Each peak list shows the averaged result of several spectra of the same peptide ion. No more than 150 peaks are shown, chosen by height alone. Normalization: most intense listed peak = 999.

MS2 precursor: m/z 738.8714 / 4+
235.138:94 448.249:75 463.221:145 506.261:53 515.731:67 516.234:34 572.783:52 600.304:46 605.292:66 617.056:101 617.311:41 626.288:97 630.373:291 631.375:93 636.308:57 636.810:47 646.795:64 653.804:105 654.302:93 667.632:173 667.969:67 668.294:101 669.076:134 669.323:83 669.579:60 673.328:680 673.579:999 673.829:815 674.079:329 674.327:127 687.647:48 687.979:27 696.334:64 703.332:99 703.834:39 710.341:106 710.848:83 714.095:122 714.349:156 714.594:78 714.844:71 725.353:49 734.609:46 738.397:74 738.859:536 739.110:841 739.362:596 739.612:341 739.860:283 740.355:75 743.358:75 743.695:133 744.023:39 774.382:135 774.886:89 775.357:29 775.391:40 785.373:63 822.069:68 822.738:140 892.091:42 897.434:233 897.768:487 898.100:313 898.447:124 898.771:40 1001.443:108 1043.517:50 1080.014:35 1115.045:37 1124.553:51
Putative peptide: VYPEHVAAGGSSHLYLFNN[Deamidated]GAHPVTVSK
Probability: 75%
Other contenders: VYPEHVAAGGSSHLYLFN[Deamidated]NGAHPVTVSK, 15%
Assigned peaks for the first candidate: a2 (235.138), y9 2+ (448.249), int PEHV (463.221), int PEHVAA (605.292), b5 (626.288), y6 (630.373), y6 13C (631.375), y12 2+ (636.308), y12 2+ 13C (636.810), b13 2+ (646.795), y26 4+ (673.328), y26 4+ 13C (673.579), y26 4+ 13C2 (673.829), y26 4+ 13C3 (674.079), b14 2+ (703.332), b14 2+ 13C (703.834), y27 4+ (714.095), y27 4+ 13C (714.349), y27 4+ 13C2 (714.594), y27 4+ 13C3 (714.844), b6 (725.353), precursor-NH3 4+ (734.609), precursor 4+ (738.859), precursor 4+ 13C (739.110), precursor 4+ 13C2 (739.362), precursor 4+ 13C3 (739.612), y22 3+ (743.358), y22 3+ 13C (743.695), y22 3+ 13C2 (744.023), y14 2+ (774.382), y14 2+ 13C (774.886), y14 2+ 13C2 (775.391), y24 3+ (822.069), y26 3+ (897.434), y26 3+ 13C (897.768), y26 3+ 13C2 (898.100), y26 3+ 13C3 (898.447), y20 2+ (1043.517), y11 (1124.553)

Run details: Source species: Zea mays. The experiment used CID for fragmentation.